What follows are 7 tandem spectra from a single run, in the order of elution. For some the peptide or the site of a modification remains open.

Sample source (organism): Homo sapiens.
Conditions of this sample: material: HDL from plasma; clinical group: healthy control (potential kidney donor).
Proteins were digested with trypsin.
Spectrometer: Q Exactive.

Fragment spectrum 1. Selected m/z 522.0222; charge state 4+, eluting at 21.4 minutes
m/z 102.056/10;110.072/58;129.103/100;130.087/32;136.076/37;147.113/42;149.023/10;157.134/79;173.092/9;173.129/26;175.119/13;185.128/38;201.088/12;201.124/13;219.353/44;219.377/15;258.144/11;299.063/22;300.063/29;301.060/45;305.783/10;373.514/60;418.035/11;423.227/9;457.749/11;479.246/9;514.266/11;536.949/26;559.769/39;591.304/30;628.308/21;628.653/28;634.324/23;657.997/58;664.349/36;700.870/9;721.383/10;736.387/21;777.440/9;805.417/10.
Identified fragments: {"y1-H2O": 129.10, "a2": 157.13, "immonium H": 110.07, "y17(3+)": 658.00, "y1": 147.11, "b2": 185.13, "immonium Y": 136.08, "y6": 664.35, "y1-NH3": 130.09, "y15(3+)": 591.30, "y14(3+)": 536.95, "int(LS-CO)": 173.13, "y16(3+)": 634.32, "y13(2+)": 736.39, "int(LS)": 201.12, "int(AE)": 201.09, "y2-H2O": 258.14, "y8(2+)": 457.75, "b14(2+)": 805.42, "immonium E": 102.06, "y12(2+)": 700.87, "y7": 777.44, "y3-H2O(2+)": 173.09}
Best match: LAEYHAK[Carbamidomethyl]ATEHLSTLSEK
Chance of being right: 30%
Close rivals: LAEYHAKATE[Carbamidomethyl]HLSTLSEK, 20%; LAEYHAKATEH[Carbamidomethyl]LSTLSEK, 15%; other, 35%
Same sequence; the site is what is uncertain.

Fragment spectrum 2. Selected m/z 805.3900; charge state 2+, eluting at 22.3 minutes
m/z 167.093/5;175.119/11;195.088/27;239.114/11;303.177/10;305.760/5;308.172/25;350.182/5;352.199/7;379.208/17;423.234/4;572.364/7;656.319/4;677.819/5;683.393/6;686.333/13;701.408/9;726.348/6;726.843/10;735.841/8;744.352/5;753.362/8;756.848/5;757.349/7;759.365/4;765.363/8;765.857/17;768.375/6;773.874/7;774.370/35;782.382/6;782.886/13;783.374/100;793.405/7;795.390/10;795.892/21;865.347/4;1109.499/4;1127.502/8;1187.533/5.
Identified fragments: {"y11(2+)": 686.33, "y1": 175.12, "b2": 239.11, "y2": 303.18, "y5": 701.41, "b3": 352.20, "y4": 572.36, "y5-H2O": 683.39, "y11-NH3(2+)": 677.82, "y9": 1187.53, "b4": 423.23}
Best match: THLAPYSDELRQR with an aluminium ion in place of three protons (+23.958 Da); the site is not settled
Chance of being right: 90%
Protein match: Apolipoprotein A-I (APOA1, P02647)

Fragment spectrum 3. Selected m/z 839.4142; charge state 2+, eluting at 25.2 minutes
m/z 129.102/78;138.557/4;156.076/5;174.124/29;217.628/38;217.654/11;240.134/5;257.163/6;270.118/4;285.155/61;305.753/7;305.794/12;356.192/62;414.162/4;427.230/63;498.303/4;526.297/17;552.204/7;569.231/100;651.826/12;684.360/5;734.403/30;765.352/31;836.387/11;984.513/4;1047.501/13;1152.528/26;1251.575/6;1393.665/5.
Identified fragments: {"y5": 569.23, "a1": 129.10, "b4": 427.23, "b3": 356.19, "b2": 285.16, "y7": 765.35, "y12": 1152.53, "b5": 526.30, "y8": 836.39, "y5-NH3": 552.20, "y13": 1251.58, "a2": 257.16, "y1": 156.08, "y15": 1393.67, "int(AAP)": 240.13, "b7": 684.36, "int(PSDN)": 414.16, "a5": 498.30, "y2": 270.12}
Best match: [Carbamidomethyl]-VQAAVGTSAAPVPSDNH
Chance of being right: 75%
Close rivals: other, 25%

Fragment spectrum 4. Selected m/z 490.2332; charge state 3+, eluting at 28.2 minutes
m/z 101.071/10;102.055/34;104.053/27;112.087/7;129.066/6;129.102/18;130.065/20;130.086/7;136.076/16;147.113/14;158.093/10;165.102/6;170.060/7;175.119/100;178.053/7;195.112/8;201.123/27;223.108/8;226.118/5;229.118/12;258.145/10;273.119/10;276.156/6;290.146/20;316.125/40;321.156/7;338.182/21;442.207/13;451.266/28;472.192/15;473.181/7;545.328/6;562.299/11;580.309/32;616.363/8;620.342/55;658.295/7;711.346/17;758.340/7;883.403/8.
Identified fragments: {"y1": 175.12, "immonium E": 102.06, "y4": 580.31, "y3": 451.27, "immonium M": 104.05, "y2": 338.18, "y5": 711.35, "immonium Y": 136.08, "y4-H2O": 562.30, "immonium Q": 101.07, "b2(2+)": 158.09, "b5": 758.34, "immonium R-NH3": 112.09, "y2-NH3": 321.16}
Best match: KWQEE[Carbamidomethyl]MELYR
Chance of being right: 25%
Close rivals: KWQE[Carbamidomethyl]EMELYR, 20%; [Carbamidomethyl]-KWQEEMELYR, 20%; K[Carbamidomethyl]WQEEMELYR, 5%; other, 30%
Same sequence; the site is what is uncertain.

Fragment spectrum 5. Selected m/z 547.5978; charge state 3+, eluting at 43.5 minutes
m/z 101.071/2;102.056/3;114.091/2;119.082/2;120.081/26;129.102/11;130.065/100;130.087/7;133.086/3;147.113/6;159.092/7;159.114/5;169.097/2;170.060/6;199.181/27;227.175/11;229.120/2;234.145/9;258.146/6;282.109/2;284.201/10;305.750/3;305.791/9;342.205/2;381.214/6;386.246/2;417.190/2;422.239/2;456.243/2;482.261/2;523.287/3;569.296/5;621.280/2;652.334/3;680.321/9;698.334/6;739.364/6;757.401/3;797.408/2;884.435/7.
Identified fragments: {"a2": 199.18, "immonium F": 120.08, "y1-H2O": 129.10, "b2": 227.18, "y6-H2O": 680.32, "y2": 234.15, "y1-NH3": 130.09, "immonium W": 159.09, "y8": 884.44, "y3": 381.21, "y1": 147.11, "y6": 698.33, "y5": 569.30, "y4": 482.26, "b3": 342.21, "b4": 456.24, "y7": 797.41, "int(LD)": 229.12}
Best match: LLDNWDSVT[Formyl]STFSK
Chance of being right: 85%
Close rivals: other, 15%
Modifications: formylation on T9 | Monoisotopic mass: 1639.7730 Da | Matched intensity: 46% | Bond coverage: 11 of 13 | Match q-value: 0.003 | Protein match: Apolipoprotein A-I (APOA1, P02647)

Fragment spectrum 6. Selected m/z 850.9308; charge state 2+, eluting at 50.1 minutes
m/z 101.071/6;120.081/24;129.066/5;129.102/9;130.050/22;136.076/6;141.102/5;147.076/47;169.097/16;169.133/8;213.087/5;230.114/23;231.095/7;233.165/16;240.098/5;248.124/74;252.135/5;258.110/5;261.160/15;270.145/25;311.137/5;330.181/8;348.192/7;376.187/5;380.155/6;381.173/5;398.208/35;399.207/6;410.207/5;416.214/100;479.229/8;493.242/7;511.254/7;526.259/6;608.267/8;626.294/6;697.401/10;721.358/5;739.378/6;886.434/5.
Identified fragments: {"y4": 416.21, "y2": 248.12, "y1": 147.08, "int(PAT)": 270.15, "immonium F": 120.08, "y2-H2O": 230.11, "y1-NH3": 130.05, "int(PA)": 169.10, "a2": 233.17, "b2": 261.16, "b3-H2O": 330.18, "y2-NH3": 231.10, "b4-H2O": 493.24, "b3": 348.19, "b4": 511.25, "immonium Y": 136.08, "immonium Q": 101.07, "y5-H2O": 526.26, "b6-H2O": 739.38, "y1-H2O": 129.07, "int(PA-CO)": 141.10, "int(YF)": 311.14, "int(PAT-H2O)": 252.14, "b7": 886.43, "int(YFV)": 410.21, "int(FVE)": 376.19}
Best match: FLSYFVELGTQPATQ
Chance of being right: 99%
Modifications: none | Monoisotopic mass: 1699.8457 Da | Matched intensity: 79% | Bond coverage: 7 of 14 | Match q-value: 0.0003 | Protein match: Apolipoprotein A-II (APOA2, P02652)

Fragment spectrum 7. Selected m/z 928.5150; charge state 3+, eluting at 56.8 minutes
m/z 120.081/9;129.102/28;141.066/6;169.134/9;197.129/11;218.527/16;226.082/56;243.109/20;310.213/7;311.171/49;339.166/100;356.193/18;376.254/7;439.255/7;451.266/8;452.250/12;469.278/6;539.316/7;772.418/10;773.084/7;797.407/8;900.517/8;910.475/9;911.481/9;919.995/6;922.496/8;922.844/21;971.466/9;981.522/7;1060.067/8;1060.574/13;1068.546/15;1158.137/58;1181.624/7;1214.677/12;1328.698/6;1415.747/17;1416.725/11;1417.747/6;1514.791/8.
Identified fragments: {"b3-NH3": 339.17, "y20(2+)": 1158.14, "b2-NH3": 226.08, "y1-H2O": 129.10, "p-NH3(3+)": 922.84, "b2": 243.11, "b3": 356.19, "y12": 1415.75, "y9": 1068.55, "y18(2+) isotope": 1060.57, "y21(2+)": 1214.68, "b4-NH3": 452.25, "int(PV)": 197.13, "y7 isotope": 911.48, "int(PV-CO)": 169.13, "y7": 910.48, "immonium F": 120.08, "b4-H2O": 451.27, "y13": 1514.79, "y18(2+)": 1060.07, "p-H2O(3+)": 922.50, "y6": 797.41, "int(PVLE)": 439.26, "y4": 539.32, "int(LPV)": 310.21, "y10": 1181.62, "y8": 981.52, "y3": 376.25, "b4": 469.28, "y11": 1328.70}
Best match: [Carbamidomethyl]-QGLLPVLESFKVSFLSALEEYTKK
Chance of being right: 45%
Close rivals: other, 55%